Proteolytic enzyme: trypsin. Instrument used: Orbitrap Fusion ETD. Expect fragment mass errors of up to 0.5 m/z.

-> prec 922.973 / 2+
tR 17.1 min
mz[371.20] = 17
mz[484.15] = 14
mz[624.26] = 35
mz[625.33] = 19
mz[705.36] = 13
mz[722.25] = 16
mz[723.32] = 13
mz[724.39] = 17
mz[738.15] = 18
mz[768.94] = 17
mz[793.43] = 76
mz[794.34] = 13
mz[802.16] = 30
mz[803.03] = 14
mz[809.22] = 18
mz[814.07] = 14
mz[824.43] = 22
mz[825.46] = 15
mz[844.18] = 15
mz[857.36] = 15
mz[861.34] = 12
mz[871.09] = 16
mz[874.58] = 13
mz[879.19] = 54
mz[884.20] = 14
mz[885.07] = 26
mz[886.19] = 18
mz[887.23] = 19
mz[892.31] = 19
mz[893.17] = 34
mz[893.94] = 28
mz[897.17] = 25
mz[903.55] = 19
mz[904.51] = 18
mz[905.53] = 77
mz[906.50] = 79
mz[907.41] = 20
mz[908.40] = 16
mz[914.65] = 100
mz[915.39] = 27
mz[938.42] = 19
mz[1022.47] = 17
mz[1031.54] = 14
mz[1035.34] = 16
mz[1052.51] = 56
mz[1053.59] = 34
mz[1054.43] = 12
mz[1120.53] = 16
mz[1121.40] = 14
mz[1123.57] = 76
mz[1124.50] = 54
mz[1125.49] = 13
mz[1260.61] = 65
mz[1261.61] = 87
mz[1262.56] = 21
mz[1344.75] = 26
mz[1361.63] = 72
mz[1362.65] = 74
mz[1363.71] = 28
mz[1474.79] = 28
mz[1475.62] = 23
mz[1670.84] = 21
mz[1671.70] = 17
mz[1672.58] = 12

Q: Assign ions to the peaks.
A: 624.26 y5+ | 824.43 y7+ | 938.42 y8+ | 1052.51 y9+ | 1123.57 y10+ | 1260.61 y11+ | 1361.63 y12+ | 1474.79 y13+ | 738.15 y13++ | 802.16 y14++ | 371.20 b3+ | 484.15 b4+ | 722.25 b6+ | 793.43 b7+ | 1670.84 b15+ | 705.36 b6-NH3+ or y6-H2O+ | 794.34 b7+ iso1 | 825.46 y7+ iso1 | 1053.59 y9+ iso1 | 1124.50 y10+ iso1 | 1362.65 y12+ iso1 | 1475.62 y13+ iso1 | 1671.70 b15+ iso1

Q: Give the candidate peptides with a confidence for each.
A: NQQITHANNTVSSFKR
Reliability: very high
Also possible: -

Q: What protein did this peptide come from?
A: Heat shock protein 105 kDa (Hsph1, Q61699), residues 54 to 69.

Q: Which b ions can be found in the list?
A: b3, b4, b6, b7 and b15.